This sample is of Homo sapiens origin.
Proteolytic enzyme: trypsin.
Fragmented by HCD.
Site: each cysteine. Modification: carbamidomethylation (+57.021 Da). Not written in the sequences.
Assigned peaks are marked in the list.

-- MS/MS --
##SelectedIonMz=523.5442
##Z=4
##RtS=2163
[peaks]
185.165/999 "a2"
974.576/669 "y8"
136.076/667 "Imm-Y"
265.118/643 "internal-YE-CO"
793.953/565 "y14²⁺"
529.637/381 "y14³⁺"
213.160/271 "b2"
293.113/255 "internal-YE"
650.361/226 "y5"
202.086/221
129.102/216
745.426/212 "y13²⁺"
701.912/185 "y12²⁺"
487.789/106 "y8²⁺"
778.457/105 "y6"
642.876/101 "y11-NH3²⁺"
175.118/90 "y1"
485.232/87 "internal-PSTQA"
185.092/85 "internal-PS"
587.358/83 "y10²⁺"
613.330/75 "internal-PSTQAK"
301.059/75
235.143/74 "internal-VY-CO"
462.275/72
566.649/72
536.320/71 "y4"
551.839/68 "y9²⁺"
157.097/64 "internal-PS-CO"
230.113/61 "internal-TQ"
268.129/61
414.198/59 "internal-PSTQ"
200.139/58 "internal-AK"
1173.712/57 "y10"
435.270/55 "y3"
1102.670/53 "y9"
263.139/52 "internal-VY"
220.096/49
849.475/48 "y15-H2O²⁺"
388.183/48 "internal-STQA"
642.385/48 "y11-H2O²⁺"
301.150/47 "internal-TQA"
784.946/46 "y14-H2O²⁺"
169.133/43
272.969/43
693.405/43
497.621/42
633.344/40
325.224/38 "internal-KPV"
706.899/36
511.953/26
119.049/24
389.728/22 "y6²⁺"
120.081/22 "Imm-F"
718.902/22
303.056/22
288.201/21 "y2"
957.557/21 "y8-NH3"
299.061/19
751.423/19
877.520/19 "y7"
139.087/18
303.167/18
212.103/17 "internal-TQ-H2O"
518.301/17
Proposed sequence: LVYEPSTQAKPVKNTFLR, very strong, 99%
Formula: C96H155N25O27
Theoretical neutral mass: 2090.1524 Da
Mass error: -2.3 ppm
Explained intensity: 85%
Backbone bonds with an ion: 14 of 17
Protein's organism: Homo sapiens